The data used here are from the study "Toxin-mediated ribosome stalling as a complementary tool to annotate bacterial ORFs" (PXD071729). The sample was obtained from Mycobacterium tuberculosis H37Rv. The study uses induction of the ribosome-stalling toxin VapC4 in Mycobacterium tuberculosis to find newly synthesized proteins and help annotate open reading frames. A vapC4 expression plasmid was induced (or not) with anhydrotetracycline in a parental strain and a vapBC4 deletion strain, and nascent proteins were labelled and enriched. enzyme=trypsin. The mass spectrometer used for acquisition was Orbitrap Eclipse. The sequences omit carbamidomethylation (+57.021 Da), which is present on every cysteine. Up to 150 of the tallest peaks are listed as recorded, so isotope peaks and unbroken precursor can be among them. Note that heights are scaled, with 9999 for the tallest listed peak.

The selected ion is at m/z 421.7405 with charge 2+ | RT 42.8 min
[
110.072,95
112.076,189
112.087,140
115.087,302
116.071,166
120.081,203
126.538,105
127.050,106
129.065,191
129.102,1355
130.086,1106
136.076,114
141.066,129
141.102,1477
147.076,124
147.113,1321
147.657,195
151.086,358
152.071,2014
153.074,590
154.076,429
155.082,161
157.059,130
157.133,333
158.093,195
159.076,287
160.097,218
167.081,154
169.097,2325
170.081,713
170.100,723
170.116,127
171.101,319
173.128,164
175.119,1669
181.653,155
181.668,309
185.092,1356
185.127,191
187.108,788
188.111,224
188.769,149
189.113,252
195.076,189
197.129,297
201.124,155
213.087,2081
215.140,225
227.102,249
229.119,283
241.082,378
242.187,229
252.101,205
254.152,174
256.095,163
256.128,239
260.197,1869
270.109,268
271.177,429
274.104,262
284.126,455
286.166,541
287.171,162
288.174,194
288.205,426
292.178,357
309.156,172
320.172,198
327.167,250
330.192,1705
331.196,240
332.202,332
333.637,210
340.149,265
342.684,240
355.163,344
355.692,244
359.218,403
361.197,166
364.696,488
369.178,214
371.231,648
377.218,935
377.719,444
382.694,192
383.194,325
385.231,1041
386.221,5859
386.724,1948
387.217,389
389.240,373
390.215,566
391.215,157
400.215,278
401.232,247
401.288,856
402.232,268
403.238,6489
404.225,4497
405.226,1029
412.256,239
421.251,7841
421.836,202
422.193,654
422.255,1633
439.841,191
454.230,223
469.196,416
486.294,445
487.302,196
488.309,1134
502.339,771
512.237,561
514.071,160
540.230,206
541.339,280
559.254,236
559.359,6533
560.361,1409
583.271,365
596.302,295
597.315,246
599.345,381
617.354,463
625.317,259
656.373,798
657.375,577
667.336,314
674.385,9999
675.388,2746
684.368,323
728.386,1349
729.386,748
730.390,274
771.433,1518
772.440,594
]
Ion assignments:
- 175.119: y1 +R
- 288.205: y2 +I
- 401.288: y3 +L
- 502.339: y4 +T
- 559.359: y5 +G
- 674.385: y6 +D
- 771.433: y7 +P
- 386.221: y7²⁺
- 169.097: b2 +AP
- 284.126: b3 +D
- 158.093: y1-NH3
- 271.177: y2-NH3
- 541.339: y5-H2O
- 656.373: y6-H2O
- 377.218: y7-H2O²⁺
- 151.086: b2-H2O
- 141.102: a2
- 256.128: a3
- 141.066: internal GT-H2O
- 159.076: internal GT
- 185.092: internal PD-CO
- 197.129: internal TL-H2O
- 213.087: internal PD
- 215.140: internal TL
- 256.095: internal DGT-H2O
- 270.109: internal PDG
- 274.104: internal DGT
- 112.087: R-NH3 immonium
- 170.100: b2 13C
- 377.719: y7-H2O²⁺ 13C
- 386.724: y7²⁺ 13C
- 560.361: y5 13C
- 657.375: y6-H2O 13C
- 675.388: y6 13C
- 772.440: y7 13C
First choice: APDGTLIR, probability 0.99
Mods: none
Elemental formula: C36H63N11O12
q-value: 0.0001
From protein: DNA-directed RNA polymerase subunit beta' (rpoC, P9WGY7)
Protein's organism: Mycobacterium tuberculosis
Neutral mass: 841.466 Da